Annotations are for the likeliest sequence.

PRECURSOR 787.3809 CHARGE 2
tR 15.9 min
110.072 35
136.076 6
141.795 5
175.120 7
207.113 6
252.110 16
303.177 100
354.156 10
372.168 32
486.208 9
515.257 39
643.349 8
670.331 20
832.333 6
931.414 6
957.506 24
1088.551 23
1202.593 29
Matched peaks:
ion	m/z
y1 +R	175.120
y2 +Q	303.177
y4 +PD	515.257
y5 +K	643.349
y8 +SQV	957.506
y9 +M	1088.551
y10 +N	1202.593
y11++ +H	670.331
b3 +AYH	372.168
b4 +N	486.208
b7 +MSQ	832.333
b8 +V	931.414
b3-H2O	354.156
a2	207.113
internal HN	252.110
immonium H	110.072
immonium Y	136.076
Call: AYHNMSQVKPDQR
Est. probability: 0.99
Mods: none | Molecular formula: C66H104N22O21S | Intensity explained: 99% | Source protein: T-complex protein 1 subunit alpha (DPMN_102628, A0A9D4LJC9) | Protein positions: 472-484 | Species: Dreissena polymorpha | Measured neutral mass: 1572.747 Da

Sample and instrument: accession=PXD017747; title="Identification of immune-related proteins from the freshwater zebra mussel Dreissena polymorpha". Sample from Dreissena polymorpha. The enzyme used for digestion was trypsin. Which instrument? Q Exactive HF.